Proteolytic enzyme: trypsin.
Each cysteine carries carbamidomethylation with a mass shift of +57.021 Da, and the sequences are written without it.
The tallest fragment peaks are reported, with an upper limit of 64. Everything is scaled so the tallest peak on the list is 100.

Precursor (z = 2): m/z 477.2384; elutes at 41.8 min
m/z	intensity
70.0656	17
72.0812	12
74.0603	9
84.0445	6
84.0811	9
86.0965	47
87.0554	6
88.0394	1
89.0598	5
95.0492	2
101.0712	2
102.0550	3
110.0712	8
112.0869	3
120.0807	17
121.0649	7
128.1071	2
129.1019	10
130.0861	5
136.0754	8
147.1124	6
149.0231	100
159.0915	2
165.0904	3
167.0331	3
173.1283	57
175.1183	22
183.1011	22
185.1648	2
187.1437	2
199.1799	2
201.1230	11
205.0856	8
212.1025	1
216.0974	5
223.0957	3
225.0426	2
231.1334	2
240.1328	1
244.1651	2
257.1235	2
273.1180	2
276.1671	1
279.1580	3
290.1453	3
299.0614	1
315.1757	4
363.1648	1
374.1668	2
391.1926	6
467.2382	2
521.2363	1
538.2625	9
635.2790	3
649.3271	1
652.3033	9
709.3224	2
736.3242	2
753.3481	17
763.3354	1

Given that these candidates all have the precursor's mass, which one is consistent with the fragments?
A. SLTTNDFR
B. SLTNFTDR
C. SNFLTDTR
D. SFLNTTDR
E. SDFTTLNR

B, that is, SLTNFTDR. In terms of matched b and y ions, the counts are 4 for A, 7 for B, 3 for C, 3 for D and 1 for E.

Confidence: almost certain, 99%
Peak annotations:
74.0603 → T immonium
86.0965 → L/I immonium
87.0554 → N immonium
88.0394 → D immonium
112.0869 → R-17 immonium
120.0807 → F immonium
173.1283 → a2
175.1183 → y1
201.1230 → b2
216.0974 → int TN
273.1180 → y2-17
290.1453 → y2
363.1648 → int TNF
374.1668 → y3-17
391.1926 → y3
521.2363 → y4-17
538.2625 → y4
635.2790 → y5-17
652.3033 → y5
736.3242 → y6-17
753.3481 → y6